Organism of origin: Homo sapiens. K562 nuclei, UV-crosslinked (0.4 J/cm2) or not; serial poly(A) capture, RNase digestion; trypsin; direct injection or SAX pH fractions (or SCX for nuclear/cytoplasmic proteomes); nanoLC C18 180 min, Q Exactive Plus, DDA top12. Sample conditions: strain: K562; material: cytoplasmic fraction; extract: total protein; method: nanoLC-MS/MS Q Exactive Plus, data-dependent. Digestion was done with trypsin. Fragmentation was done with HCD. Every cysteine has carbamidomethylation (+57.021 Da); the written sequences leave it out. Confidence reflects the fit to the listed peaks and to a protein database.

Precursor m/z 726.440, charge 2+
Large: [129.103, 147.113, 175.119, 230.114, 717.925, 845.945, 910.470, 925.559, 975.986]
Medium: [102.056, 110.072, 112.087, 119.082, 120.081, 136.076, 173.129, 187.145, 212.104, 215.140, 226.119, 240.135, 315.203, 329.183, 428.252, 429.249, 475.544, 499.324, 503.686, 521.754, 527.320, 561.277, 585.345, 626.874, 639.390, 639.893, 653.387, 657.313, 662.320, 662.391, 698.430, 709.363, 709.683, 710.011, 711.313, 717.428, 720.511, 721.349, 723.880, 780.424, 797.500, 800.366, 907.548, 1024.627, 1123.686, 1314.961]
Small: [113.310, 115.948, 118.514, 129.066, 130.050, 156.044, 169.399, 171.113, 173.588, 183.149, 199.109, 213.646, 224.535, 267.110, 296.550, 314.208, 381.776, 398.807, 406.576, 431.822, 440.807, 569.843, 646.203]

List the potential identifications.
1. KAEVVQVIRNPAK (99%)

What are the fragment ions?
102.056: E immonium
112.087: R-NH3 immonium
129.103: y1-H2O
147.113: y1
315.203: y3
329.183: b3
428.252: b4
429.249: y4
499.324: a5
527.320: b5
585.345: y5
626.874: y11^2+
653.387: b12^2+
662.391: y12^2+
698.430: y6
717.428: p-H2O^2+
717.925: p-NH3^2+
797.500: y7
925.559: y8
1024.627: y9
1123.686: y10